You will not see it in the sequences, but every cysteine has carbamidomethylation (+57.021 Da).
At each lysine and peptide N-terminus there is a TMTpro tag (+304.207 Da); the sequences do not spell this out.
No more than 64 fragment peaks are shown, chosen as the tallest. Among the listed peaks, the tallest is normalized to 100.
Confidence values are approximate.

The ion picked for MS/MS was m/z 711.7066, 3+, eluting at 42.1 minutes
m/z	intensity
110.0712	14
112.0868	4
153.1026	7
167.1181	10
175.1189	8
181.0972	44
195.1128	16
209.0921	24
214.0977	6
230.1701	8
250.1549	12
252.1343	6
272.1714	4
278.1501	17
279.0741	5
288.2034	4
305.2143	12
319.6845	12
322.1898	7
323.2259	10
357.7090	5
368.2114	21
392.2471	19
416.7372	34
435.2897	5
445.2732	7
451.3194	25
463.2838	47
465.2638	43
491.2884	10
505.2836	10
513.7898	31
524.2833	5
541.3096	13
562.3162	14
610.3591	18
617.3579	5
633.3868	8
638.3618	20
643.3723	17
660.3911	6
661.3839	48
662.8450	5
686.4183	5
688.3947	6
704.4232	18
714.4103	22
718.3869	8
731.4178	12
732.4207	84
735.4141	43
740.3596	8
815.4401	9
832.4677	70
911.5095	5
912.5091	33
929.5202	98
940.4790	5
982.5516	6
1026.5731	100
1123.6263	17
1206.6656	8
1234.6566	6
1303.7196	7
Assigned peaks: 175.1189 y1+; 272.1714 y2+; 541.3096 y5+; 638.3618 y6+; 319.6845 y6++; 735.4141 y7+; 368.2114 y7++; 832.4677 y8+; 416.7372 y8++; 929.5202 y9+; 465.2638 y9++; 1026.5731 y10+; 513.7898 y10++; 1123.6263 y11+; 562.3162 y11++; 392.2471 b1+; 463.2838 b2+; 661.3839 b4+; 732.4207 b5+; 524.2833 y5-NH3+; 718.3869 y7-NH3+; 815.4401 y8-NH3+; 911.5095 y9-H2O+; 1206.6656 y12-H3PO4+; 1303.7196 y13-H3PO4+; 445.2732 b2-H2O+; 643.3723 b4-H2O+; 714.4103 b5-H2O+; 912.5091 b7-H3PO4+; 435.2897 a2+; 633.3868 a4+; 704.4232 a5+; 167.1181 internal PP-CO; 195.1128 internal PP; 279.0741 internal PT[+79.9663]; 112.0868 R-NH3 immonium; 305.2143 whole tag
Matches:
- SAPTAPT[+79.9663]PPPPPPPATPR: near certain
Modified residues: phosphorylation on T7; Elemental formula: C88[13C]7H151N22[15N]2O29P; Precursor mass error: -0.6 ppm; Matched intensity: 76%; Bonds covered: 13 of 17; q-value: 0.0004; From protein: Zinc finger MYM-type protein 3 (ZMYM3, Q14202); Protein positions: 811-828; Residues the ladder does not order: P3-T4, P6-T7, P14-T16

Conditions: Origin (species): Homo sapiens. Recorded for this sample: strain: HEC-50B; material: cells; time: 12 days culture; extract: phosphopeptides (Fe-NTA enrichment); mixed conditions: wild type and MAPK14 knockout, 2D monolayer and 3D spheroid; fraction: 2. Proteolysis was carried out with trypsin. Instrument used: Orbitrap Exploris 480. Fragmentation used: HCD.